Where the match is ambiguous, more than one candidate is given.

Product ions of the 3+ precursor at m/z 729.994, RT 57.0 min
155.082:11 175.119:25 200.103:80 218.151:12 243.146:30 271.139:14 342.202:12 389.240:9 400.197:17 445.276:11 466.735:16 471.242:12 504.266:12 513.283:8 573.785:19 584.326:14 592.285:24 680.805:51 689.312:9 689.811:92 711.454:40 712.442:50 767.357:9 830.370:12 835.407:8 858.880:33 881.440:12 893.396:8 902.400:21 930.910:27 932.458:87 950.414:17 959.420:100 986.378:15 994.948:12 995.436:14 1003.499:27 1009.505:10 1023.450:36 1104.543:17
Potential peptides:
1) AAGAGGSGSESDHTAPSGVGSSWR - 99%
Modifications: none; Molecular formula: C88H134N30O36; Explained intensity: 57%; Backbone bonds with an ion: 13 of 23; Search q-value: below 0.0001; Order not fixed by the main ion series: S9-H13, S17-V19, G20-W23
What each peak is: y1 = 175.119; b3 = 200.103; a4 = 243.146; b4 = 271.139; y9^2+ = 466.735; y5 = 592.285; y16^2+ = 830.370; y8 = 835.407; y17^2+ = 858.880; y18-H2O^2+ = 893.396; y18^2+ = 902.400; y19^2+ = 930.910; y9 = 932.458; y20-H2O^2+ = 950.414; y20^2+ = 959.420; y21^2+ = 994.948; y10 = 1003.499; y22^2+ = 1023.450; y11 = 1104.543

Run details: Species listed for the study: Homo sapiens and Mus musculus. Digested with trypsin. Measured on Q Exactive.